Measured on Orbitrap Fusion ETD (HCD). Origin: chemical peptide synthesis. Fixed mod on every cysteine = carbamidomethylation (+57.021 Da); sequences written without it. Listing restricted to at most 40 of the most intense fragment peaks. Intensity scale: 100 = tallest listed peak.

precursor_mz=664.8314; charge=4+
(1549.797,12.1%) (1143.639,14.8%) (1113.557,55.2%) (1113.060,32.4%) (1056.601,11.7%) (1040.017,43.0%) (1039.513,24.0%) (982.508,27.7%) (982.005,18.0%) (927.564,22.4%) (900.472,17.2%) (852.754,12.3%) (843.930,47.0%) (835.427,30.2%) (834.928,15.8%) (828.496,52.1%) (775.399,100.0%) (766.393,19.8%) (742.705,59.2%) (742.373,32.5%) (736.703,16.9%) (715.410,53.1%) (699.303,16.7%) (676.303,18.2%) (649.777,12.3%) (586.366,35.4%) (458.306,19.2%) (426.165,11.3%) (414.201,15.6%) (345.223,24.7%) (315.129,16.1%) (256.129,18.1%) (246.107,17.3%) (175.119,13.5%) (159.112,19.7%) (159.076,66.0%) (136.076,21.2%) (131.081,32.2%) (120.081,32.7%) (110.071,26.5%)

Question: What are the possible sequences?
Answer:
* TGSSVFDYIHPGDHSEVLEQLGLR	confident

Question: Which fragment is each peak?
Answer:
110.071 → immonium H
120.081 → immonium F
131.081 → a2
136.076 → immonium Y
159.076 → b2
175.119 → y1
246.107 → b3
315.129 → b4-H2O
345.223 → y3
414.201 → b5-H2O
426.165 → internal FDY
458.306 → y4
586.366 → y5
676.303 → b7-H2O
715.410 → y6
742.373 → y19 3+
742.705 → y19 3+ isotope
766.393 → y14-H2O 2+
775.399 → y14 2+
828.496 → y7
834.928 → y15-H2O 2+
835.427 → y15-NH3 2+
843.930 → y15 2+
900.472 → y16 2+
927.564 → y8
982.005 → y17 2+
982.508 → y17 2+ isotope
1039.513 → y18 2+
1040.017 → y18 2+ isotope
1056.601 → y9
1113.060 → y19 2+
1113.557 → y19 2+ isotope
1143.639 → y10
1549.797 → y14

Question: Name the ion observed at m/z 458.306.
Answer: It is y4 at m/z 458.306: the last 4 residues (LGLR), charge 1+.